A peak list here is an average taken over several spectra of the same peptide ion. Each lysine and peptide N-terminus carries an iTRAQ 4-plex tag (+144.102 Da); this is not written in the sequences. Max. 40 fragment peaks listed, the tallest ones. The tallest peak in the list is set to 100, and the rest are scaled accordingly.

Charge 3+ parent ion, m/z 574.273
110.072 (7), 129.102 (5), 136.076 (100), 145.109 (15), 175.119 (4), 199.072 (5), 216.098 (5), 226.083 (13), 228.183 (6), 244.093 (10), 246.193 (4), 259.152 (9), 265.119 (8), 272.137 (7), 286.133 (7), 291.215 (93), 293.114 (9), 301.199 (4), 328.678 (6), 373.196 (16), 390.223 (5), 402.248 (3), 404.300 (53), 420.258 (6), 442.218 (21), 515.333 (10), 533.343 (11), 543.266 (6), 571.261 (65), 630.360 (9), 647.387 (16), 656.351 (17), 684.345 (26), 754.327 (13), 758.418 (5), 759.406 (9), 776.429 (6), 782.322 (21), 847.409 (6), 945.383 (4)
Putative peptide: NNS[Phospho]EIYENELK 99%
Modified residues: phosphorylation on S3; Chemical formula: C65[13C]6H114N17[15N]2O28P; Bond coverage: 8 of 10; Residues the ladder does not order: S3-I5
Peak annotations:
ion	m/z
immonium Y	136.08
intact tag	145.11
EN-28 internal	216.10
EN-18 internal	226.08
EN internal	244.09
b1	259.15
YE-28 internal	265.12
y1	291.22
YE internal	293.11
b2	373.20
y2	404.30
b3-98	442.22
y3-18	515.33
y3	533.34
b4-98	571.26
y4-17	630.36
y4	647.39
b5-98	684.35
a5	754.33
y5-18	758.42
y5-17	759.41
y5	776.43
b5	782.32
b6-98	847.41
b6	945.38

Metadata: Organism of origin: Plasmodium falciparum. Note that fragmentation was by HCD.